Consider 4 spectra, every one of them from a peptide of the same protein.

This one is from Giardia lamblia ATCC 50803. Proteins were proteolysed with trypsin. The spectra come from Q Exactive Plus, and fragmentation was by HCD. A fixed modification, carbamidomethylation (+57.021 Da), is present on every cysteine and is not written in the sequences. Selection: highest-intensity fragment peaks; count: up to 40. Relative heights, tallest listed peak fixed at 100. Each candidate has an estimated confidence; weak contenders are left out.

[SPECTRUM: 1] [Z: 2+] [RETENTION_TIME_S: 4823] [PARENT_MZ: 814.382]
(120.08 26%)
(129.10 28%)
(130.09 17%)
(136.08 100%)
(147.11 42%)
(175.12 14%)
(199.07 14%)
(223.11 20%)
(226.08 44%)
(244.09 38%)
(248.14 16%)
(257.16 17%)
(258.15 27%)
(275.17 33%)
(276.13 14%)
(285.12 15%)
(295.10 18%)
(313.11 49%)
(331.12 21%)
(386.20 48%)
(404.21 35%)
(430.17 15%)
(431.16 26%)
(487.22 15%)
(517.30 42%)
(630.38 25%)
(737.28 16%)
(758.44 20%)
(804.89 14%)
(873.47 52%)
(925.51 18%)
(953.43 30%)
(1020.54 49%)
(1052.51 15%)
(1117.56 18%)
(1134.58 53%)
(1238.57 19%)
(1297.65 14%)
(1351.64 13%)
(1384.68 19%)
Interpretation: ENSYNFDQLLEQK - 99%
Peaks accounted for: 120.08 -> immonium F | 129.10 -> y_1-H2O | 130.09 -> y_1-NH3 | 136.08 -> immonium Y | 147.11 -> y_1 | 226.08 -> b_2-H2O | 244.09 -> b_2 | 257.16 -> y_2-H2O | 258.15 -> y_2-NH3 | 275.17 -> y_2 | 313.11 -> b_3-H2O | 331.12 -> b_3 | 386.20 -> y_3-H2O | 404.21 -> y_3 | 517.30 -> y_4 | 630.38 -> y_5 | 737.28 -> b_6-H2O | 758.44 -> y_6 | 873.47 -> y_7 | 1020.54 -> y_8 | 1117.56 -> y_9-NH3 | 1134.58 -> y_9 | 1297.65 -> y_10 | 1384.68 -> y_11

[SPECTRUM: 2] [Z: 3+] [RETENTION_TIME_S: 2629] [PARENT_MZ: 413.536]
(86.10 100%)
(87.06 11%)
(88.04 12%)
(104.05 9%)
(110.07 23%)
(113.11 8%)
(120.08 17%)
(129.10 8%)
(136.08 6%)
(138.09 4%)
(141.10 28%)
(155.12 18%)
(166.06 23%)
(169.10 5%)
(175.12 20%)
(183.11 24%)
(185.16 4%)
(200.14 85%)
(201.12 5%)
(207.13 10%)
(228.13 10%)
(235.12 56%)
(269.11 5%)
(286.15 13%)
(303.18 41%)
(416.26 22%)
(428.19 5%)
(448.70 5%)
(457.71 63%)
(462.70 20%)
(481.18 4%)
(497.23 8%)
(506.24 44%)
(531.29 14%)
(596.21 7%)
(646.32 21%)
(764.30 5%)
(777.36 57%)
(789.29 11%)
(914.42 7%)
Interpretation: NLPHMDDLQR - 99%
Peaks accounted for: 86.10 -> immonium L/I | 87.06 -> a_1 | 88.04 -> immonium D | 104.05 -> immonium M | 110.07 -> immonium H | 175.12 -> y_1 | 200.14 -> a_2 | 207.13 -> PH-CO internal | 228.13 -> b_2 | 235.12 -> PH internal | 269.11 -> HM internal | 286.15 -> y_2-NH3 | 303.18 -> y_2 | 416.26 -> y_3 | 448.70 -> y_7-H2O²⁺ | 457.71 -> y_7²⁺ | 481.18 -> PHMD internal | 497.23 -> y_8-H2O²⁺ | 506.24 -> y_8²⁺ | 531.29 -> y_4 | 596.21 -> PHMDD internal | 646.32 -> y_5 | 777.36 -> y_6 | 914.42 -> y_7

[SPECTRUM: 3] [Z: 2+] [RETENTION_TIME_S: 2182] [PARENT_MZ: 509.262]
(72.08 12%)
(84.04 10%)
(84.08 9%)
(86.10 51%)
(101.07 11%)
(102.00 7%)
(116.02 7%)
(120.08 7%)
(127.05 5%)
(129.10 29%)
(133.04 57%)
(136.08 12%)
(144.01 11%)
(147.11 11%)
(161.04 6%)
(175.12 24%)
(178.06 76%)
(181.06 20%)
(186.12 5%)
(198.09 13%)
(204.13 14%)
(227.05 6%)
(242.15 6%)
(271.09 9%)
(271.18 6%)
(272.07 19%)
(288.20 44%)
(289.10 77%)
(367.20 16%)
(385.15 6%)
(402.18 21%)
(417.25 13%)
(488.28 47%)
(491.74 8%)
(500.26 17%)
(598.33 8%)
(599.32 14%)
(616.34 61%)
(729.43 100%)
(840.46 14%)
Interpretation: CQLQAELR - 99%
Peaks accounted for: 84.04 -> immonium E-H2O | 86.10 -> immonium L/I | 101.07 -> immonium Q | 133.04 -> a_1 | 175.12 -> y_1 | 242.15 -> QL internal | 271.09 -> b_2-H2O | 271.18 -> y_2-NH3 | 272.07 -> b_2-NH3 | 288.20 -> y_2 | 289.10 -> b_2 | 385.15 -> b_3-NH3 | 402.18 -> b_3 | 417.25 -> y_3 | 488.28 -> y_4 | 500.26 -> precursor-H2O²⁺ | 598.33 -> y_5-H2O | 599.32 -> y_5-NH3 | 616.34 -> y_5 | 729.43 -> y_6 | 840.46 -> y_7-NH3

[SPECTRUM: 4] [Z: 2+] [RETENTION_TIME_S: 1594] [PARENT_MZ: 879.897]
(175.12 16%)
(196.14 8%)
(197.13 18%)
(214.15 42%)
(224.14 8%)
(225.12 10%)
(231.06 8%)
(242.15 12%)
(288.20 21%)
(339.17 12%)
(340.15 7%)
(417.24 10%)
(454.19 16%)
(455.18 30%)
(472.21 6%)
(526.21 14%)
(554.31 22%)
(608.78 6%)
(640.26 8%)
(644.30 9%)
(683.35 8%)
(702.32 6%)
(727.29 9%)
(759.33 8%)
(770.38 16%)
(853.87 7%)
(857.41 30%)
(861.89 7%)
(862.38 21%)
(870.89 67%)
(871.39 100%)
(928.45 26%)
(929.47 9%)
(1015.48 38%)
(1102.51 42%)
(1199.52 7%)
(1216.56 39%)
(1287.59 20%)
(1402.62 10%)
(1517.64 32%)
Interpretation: QIDDANSSASSEHELR - 99%
Peaks accounted for: 175.12 -> y_1 | 214.15 -> a_2 | 224.14 -> b_2-H2O | 225.12 -> b_2-NH3 | 231.06 -> DD internal | 242.15 -> b_2 | 288.20 -> y_2 | 339.17 -> b_3-H2O | 340.15 -> b_3-NH3 | 417.24 -> y_3 | 454.19 -> b_4-H2O | 455.18 -> b_4-NH3 | 472.21 -> b_4 | 526.21 -> b_5-NH3 | 554.31 -> y_4 | 608.78 -> y_11²⁺ | 640.26 -> b_6-NH3 | 644.30 -> y_12²⁺ | 683.35 -> y_5 | 727.29 -> b_7-NH3 | 759.33 -> y_14²⁺ | 770.38 -> y_6 | 857.41 -> y_7 | 870.89 -> precursor-H2O²⁺ | 871.39 -> precursor-NH3²⁺ | 928.45 -> y_8 | 1015.48 -> y_9 | 1102.51 -> y_10 | 1199.52 -> y_11-NH3 | 1216.56 -> y_11 | 1287.59 -> y_12 | 1402.62 -> y_13 | 1517.64 -> y_14

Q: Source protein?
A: Median body protein (GL50803_0016343, A8BER9, Giardia intestinalis).

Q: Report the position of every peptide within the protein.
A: CQLQAELR (129-136), NLPHMDDLQR (214-223), QIDDANSSASSEHELR (254-269), ENSYNFDQLLEQK (483-495).

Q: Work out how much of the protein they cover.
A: Sequence coverage is 5% (47 of 857 residues).